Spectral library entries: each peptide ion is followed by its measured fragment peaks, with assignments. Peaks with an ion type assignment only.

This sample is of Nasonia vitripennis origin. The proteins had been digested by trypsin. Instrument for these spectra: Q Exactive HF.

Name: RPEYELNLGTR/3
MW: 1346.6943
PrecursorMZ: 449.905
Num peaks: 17
102.055 27 imm E
136.075 73 imm Y
175.118 57 y1
254.160 25 b2
276.166 17 y2
333.187 98 y3
365.196 18 b3-H2O
383.203 37 b3
446.270 48 y4
543.288 40 y5-NH3
546.264 35 b4
560.315 62 y5
647.311 18 a5
656.368 18 y6-NH3
675.308 100 b5
788.391 24 b6
902.434 37 b7
Probability correct: 99%

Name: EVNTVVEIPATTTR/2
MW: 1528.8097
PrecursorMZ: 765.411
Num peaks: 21
175.118 9 y1
198.086 9 internal NT-H2O
201.124 13 a2
216.097 14 internal NT
229.117 12 b2
270.143 7 internal PAT
315.165 7 a3
325.148 7 b3-H2O
343.159 7 b3
411.222 6 internal EIPA
426.197 27 b4-H2O
444.206 13 b4
525.262 16 b5-H2O
543.276 5 b5
629.315 5 y6-NH3
646.351 52 y6
759.433 20 y7
888.479 39 y8
987.545 100 y9
1086.615 20 y10
1187.648 8 y11
Probability correct: 99%

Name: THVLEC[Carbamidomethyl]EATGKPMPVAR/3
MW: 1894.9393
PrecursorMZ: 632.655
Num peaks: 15
175.119 22 y1
239.114 63 b2
338.182 32 b3
442.276 15 y4
658.822 11 y12^2+
670.370 100 y6
723.344 6 y13^2+
723.853 8 y13^2+ M+1
779.891 26 y14^2+
829.426 36 y15^2+
855.490 16 y8
869.388 10 b7
940.425 8 b8
956.536 10 y9
1027.574 9 y10
Probability correct: 99%

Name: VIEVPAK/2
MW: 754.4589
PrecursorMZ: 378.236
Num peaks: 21
70.066 29 imm P
72.081 40 imm V
84.045 12 imm E-H2O
84.081 19 imm K-NH3
86.097 100 imm L/I
102.055 12 imm E
129.102 28 y1-H2O
130.086 9 y1-NH3
147.113 17 y1
169.097 4 internal PA
185.165 37 a2
197.129 5 internal VP
201.123 8 y2-NH3
213.159 6 b2
215.139 16 internal IE-CO
218.150 5 y2
243.133 11 internal IE
315.202 40 y3
414.274 5 y4
525.306 4 y5-H2O
543.313 10 y5
Probability correct: 99%

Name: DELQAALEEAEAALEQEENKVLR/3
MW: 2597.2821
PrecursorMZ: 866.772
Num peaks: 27
217.082 37 a2
242.150 35 internal LQ
243.133 11 internal EL
245.077 100 b2
288.203 21 y2
358.161 28 b3
486.216 13 b4
557.255 16 b5
800.425 16 y14^2+
864.946 23 y15^2+
887.498 13 y7
920.452 12 y16-H2O^2+
929.464 45 y16^2+
986.005 58 y17^2+
1015.559 26 y8
1021.522 74 y18^2+
1048.531 12 y19-NH3^2+
1057.041 86 y19^2+
1112.557 22 y20-NH3^2+
1121.078 26 y20^2+
1144.598 44 y9
1177.598 10 y21^2+
1257.681 36 y10
1328.717 36 y11
1399.758 26 y12
1528.795 16 y13
1599.822 11 y14
Probability correct: 99%